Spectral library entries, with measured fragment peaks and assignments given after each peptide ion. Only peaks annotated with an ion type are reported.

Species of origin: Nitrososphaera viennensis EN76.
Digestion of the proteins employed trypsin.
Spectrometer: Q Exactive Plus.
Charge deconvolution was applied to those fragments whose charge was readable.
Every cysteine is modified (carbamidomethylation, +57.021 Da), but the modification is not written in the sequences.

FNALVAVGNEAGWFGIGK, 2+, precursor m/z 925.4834
ion at 129.102, 4 <y1-H2O> | ion at 204.135, 24 <y2> | ion at 245.092, 3 <b2-NH3> | ion at 262.119, 46 <b2> | ion at 284.196, 5 <int. ALV> | ion at 317.218, 3 <y3> | ion at 333.156, 100 <b3> | ion at 374.240, 16 <y4> | ion at 398.239, 6 <int. NALV> | ion at 418.247, 7 <a4>
ion at 429.212, 3 <b4-NH3> | ion at 446.241, 21 <b4> | ion at 521.308, 16 <y5> | ion at 545.313, 3 <b5> | ion at 599.318, 3 <b6-NH3> | ion at 707.388, 5 <y6> | ion at 835.441, 3 <y8> | ion at 1135.553, 39 <y11> | ion at 1234.624, 22 <y12> | ion at 1305.649, 51 <y13>
ion at 1404.727, 6 <y14> | ion at 1405.741, 9 <y14 isotope>
How sure: 99%

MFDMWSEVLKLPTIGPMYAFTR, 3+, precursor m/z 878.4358
ion at 181.097, 3 <int. PT-H2O> | ion at 199.107, 4 <int. PT> | ion at 217.082, 3 <int. SE> | ion at 242.186, 7 <int. LK> | ion at 251.121, 27 <a2> | ion at 279.117, 7 <b2> | ion at 294.181, 3 <int. LPT-H2O> | ion at 312.191, 2 <int. LPT> | ion at 316.150, 8 <int. SEV> | ion at 318.127, 2 <int. MW>
ion at 394.143, 44 <b3> | ion at 429.234, 6 <int. SEVL> | ion at 433.154, 3 <int. DMW> | ion at 449.183, 4 <int. GPMY> | ion at 494.273, 5 <y4> | ion at 525.183, 2 <b4> | ion at 657.334, 9 <y5> | ion at 711.260, 4 <b5> | ion at 788.369, 3 <y6> | ion at 885.428, 32 <y7>
ion at 942.450, 46 <y8> | ion at 1026.409, 3 <b8> | ion at 1055.543, 11 <y9> | ion at 1156.575, 5 <y10> | ion at 1235.622, 6 <y11-H2O> | ion at 1253.635, 100 <y11> | ion at 1366.721, 22 <y12> | ion at 1380.678, 8 <b11> | ion at 1494.815, 2 <y13> | ion at 1607.904, 2 <y14>
ion at 1923.035, 3 <y17> | ion at 2355.192, 3 <y20>
How sure: 99%

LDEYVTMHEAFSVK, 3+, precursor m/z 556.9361
ion at 120.081, 16 <imm. F> | ion at 129.102, 81 <y1-H2O> | ion at 130.086, 43 <y1-NH3> | ion at 136.076, 76 <imm. Y> | ion at 147.113, 39 <y1> | ion at 201.123, 79 <a2> | ion at 229.119, 82 <b2> | ion at 235.144, 24 <int. YV-CO> | ion at 245.077, 65 <int. DE> | ion at 263.137, 11 <int. YV>
ion at 265.118, 18 <int. EY-CO> | ion at 293.115, 9 <int. EY> | ion at 408.141, 38 <int. DEY> | ion at 409.215, 12 <y7++> | ion at 525.259, 15 <y9++> | ion at 680.361, 14 <y6> | ion at 817.421, 54 <y7> | ion at 948.458, 31 <y8> | ion at 1049.506, 100 <y9>
How sure: 99%

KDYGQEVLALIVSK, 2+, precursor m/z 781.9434
ion at 129.102, 81 <y1-H2O> | ion at 130.086, 13 <y1-NH3> | ion at 136.076, 6 <imm. Y> | ion at 147.113, 25 <y1> | ion at 216.134, 14 <a2> | ion at 226.119, 12 <b2-H2O> | ion at 227.102, 5 <b2-NH3> | ion at 234.145, 71 <y2> | ion at 244.129, 16 <b2> | ion at 315.202, 2 <y3-H2O>
ion at 333.213, 48 <y3> | ion at 407.192, 12 <b3> | ion at 446.297, 17 <y4> | ion at 559.300, 3 <b10++> | ion at 559.383, 8 <y5> | ion at 575.245, 2 <b5-NH3> | ion at 592.275, 2 <b5> | ion at 630.419, 9 <y6> | ion at 721.314, 5 <b6> | ion at 743.505, 11 <y7>
ion at 772.936, 2 <precursor-H2O++> | ion at 773.432, 6 <precursor-NH3++> | ion at 820.385, 10 <b7> | ion at 842.567, 9 <y8> | ion at 933.466, 9 <b8> | ion at 971.619, 4 <y9> | ion at 1004.502, 39 <b9> | ion at 1117.586, 59 <b10> | ion at 1156.695, 10 <y11> | ion at 1230.674, 34 <b11>
ion at 1319.765, 17 <y12> | ion at 1329.745, 10 <b12> | ion at 1434.786, 15 <y13> | ion at 1562.878, 100 <precursor>
How sure: 99%